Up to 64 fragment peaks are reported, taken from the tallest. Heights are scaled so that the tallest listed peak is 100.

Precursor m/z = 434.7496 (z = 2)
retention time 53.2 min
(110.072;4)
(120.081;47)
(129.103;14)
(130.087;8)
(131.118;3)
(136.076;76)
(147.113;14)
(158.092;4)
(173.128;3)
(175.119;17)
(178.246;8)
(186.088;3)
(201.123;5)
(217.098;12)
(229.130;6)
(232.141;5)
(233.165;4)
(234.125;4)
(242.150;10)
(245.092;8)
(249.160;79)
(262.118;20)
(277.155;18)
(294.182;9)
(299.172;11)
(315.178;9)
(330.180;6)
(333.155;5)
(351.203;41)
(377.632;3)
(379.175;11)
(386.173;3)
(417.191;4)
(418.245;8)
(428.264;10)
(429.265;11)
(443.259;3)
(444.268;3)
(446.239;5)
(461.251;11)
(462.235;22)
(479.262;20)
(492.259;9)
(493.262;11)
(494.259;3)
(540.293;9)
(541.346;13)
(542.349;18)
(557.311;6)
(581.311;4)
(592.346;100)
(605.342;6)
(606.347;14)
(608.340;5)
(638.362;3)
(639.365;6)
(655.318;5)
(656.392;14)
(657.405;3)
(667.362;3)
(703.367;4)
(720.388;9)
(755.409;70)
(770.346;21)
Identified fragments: 120.08 = immonium F, 129.10 = y1-H2O, 130.09 = y1-NH3, 136.08 = immonium Y, 147.11 = y1, 158.09 = internal QG-CO, 186.09 = internal QG, 242.15 = internal LQ, 249.16 = a2, 277.16 = b2, 294.18 = y2, 299.17 = internal LQG, 333.16 = internal QGF, 351.20 = y3, 446.24 = internal LQGF, 461.25 = y4-H2O, 462.24 = y4-NH3, 479.26 = y4, 557.31 = b5-H2O, 592.35 = y5, 755.41 = y6
Interpretation: LYLQGFK
Confidence in the match: very strong
Other possibilities: none
Elemental formula: C43H65N9O10
Error: -0.9 ppm
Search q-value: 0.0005
Observed mass: 867.485 Da
Residues the ladder does not order: none

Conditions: Sample origin: Moorella thermoacetica ATCC 39073. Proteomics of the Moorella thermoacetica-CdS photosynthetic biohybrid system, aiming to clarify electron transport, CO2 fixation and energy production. Sample conditions: strain: ATCC 39073. The peptides result from digestion with trypsin. For these measurements the instrument was Orbitrap Fusion Lumos and fragmentation was done by HCD.